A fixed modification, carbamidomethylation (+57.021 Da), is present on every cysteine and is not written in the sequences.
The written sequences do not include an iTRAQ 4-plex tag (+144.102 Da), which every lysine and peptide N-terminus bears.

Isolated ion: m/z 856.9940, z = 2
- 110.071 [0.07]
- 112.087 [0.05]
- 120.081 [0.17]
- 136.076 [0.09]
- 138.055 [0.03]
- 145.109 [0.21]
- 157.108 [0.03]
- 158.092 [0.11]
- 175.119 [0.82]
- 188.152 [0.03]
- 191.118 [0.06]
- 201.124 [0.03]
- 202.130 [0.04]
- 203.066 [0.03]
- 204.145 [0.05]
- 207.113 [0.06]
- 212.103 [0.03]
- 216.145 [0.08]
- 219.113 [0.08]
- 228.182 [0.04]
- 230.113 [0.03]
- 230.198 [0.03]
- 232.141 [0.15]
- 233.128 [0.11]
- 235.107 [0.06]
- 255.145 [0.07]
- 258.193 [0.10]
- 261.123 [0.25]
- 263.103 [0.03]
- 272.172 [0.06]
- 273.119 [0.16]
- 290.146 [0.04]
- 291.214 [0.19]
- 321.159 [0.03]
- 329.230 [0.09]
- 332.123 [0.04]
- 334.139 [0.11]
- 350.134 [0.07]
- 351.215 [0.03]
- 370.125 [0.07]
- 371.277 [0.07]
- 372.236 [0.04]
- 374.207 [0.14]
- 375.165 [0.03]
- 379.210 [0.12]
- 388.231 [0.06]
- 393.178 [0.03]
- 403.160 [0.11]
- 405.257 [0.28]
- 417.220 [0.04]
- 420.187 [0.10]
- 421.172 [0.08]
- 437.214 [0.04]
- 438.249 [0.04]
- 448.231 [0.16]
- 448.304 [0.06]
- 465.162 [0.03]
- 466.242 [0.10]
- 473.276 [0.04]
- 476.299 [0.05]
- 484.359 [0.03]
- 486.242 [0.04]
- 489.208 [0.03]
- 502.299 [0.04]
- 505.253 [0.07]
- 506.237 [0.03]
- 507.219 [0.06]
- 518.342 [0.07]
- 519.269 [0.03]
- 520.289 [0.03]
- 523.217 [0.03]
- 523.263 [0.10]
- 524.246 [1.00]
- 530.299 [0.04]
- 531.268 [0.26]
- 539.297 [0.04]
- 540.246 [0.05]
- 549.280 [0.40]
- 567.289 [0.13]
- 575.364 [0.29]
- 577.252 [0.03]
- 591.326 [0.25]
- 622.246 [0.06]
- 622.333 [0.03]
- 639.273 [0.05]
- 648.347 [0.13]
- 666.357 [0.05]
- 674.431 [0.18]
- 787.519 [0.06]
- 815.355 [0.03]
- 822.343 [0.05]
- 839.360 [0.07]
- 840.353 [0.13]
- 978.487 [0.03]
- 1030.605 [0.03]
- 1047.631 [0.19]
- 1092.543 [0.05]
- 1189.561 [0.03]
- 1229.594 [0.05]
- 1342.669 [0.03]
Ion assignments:
  291.214 y1 +K
  405.257 y2 +N
  518.342 y3 +I
  575.364 y4 +G
  674.431 y5 +V
  787.519 y6 +I
  1047.631 y8 +PY
  232.141 b1 +S
  379.210 b2 +F
  466.242 b3 +S
  567.289 b4 +T
  666.357 b5 +V
  388.231 y2-NH3
  1030.605 y8-NH3
  448.231 b3-H2O
  549.280 b4-H2O
  648.347 b5-H2O
  204.145 a1
  351.215 a2
  438.249 a3
  539.297 a4
  374.207 int PYI
  473.276 int VPYI
  530.299 int PYIVG
  120.081 immonium F
  136.076 immonium Y
  145.109 tag ion
Suggested sequence: SFSTVPYIVGINK
Estimated probability: 0.99
Other contenders: nothing close
Precursor error: -1.0 ppm | Bonds covered: 11 of 12 | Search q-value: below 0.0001 | Protein match: Carboxylesterase 1D (Ces1d, Q8VCT4) | Residues: 339-351 | Order not shown by the fragments: P6-Y7

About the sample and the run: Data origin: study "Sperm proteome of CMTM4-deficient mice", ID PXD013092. Material from Mus musculus was analysed. Sample conditions: material: sperm; itraq mix: Cmtm4 knockout and wild type. The digestion used trypsin. The mass spectrometer used for acquisition was Q Exactive.